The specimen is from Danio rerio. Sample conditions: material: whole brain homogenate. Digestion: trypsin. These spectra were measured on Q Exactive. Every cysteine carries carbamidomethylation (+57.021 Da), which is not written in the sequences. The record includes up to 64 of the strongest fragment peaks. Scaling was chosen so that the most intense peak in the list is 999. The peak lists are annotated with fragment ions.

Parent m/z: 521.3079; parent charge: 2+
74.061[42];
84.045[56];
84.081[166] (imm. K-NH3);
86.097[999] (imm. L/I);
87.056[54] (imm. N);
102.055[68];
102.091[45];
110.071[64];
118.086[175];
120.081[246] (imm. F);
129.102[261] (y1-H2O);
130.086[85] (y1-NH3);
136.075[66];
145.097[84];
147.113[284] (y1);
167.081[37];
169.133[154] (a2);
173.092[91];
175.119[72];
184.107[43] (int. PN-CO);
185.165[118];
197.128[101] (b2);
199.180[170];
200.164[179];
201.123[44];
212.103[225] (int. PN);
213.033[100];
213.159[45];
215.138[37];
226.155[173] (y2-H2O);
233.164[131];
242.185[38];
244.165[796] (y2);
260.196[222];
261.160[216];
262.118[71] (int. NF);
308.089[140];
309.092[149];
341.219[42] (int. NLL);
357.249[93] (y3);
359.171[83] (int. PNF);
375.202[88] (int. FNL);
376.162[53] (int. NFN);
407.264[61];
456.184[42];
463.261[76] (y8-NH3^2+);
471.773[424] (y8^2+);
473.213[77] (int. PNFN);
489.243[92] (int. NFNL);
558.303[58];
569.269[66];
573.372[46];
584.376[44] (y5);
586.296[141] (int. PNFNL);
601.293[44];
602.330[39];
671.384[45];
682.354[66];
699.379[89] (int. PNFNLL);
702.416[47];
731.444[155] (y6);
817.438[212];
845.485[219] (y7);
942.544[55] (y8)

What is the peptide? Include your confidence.
1) VPNFNLLPK (secure)

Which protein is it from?
Nucleosome assembly protein 1-like 4a (nap1l4a, A0A2R8Q4J7), residues 30 to 38.

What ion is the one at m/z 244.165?
The peak at m/z 244.165 is the ion y2, which here means the last 2 residues (PK), charge 1+.